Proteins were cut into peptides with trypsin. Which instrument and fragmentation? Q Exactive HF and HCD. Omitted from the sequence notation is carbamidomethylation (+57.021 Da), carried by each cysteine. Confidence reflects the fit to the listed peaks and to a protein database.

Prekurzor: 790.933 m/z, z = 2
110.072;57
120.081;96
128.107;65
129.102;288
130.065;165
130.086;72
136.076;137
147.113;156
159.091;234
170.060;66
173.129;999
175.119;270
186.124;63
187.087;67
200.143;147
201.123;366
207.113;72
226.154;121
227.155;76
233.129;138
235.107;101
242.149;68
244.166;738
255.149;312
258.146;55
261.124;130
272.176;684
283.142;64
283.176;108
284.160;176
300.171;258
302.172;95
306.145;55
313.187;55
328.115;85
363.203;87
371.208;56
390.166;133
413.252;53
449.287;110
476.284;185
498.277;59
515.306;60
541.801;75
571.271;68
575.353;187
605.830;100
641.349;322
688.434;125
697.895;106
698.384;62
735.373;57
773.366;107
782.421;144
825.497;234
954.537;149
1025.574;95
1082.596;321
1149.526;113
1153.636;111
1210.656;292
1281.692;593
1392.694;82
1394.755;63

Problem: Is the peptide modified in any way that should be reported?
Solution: No, there is none to report.

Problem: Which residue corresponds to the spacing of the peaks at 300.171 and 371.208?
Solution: A gap of 71.037 fits alanine (A), residue mass 71.037.

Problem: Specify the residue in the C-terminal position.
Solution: Arginine (R)

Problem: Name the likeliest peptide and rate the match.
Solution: WLAGAGAEHLVLTSR - secure, 99%

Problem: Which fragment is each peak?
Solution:
272.176  a2
1281.692  y13
641.349  y13^2+
1082.596  y10
1210.656  y12
175.119  y1
300.171  b2
825.497  y7
159.091  W immonium
575.353  y5
476.284  y4
284.160  int(LTS-H2O)
954.537  y8
782.421  parent-NH3^2+
688.434  y6
1153.636  y11
697.895  y14^2+
605.830  y12^2+
302.172  int(LTS)
1025.574  y9
363.203  y3
541.801  y10^2+
242.149  int(LAG)
110.072  H immonium
371.208  b3
313.187  int(LAGA)
413.252  y7^2+

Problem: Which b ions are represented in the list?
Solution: b2 and b3.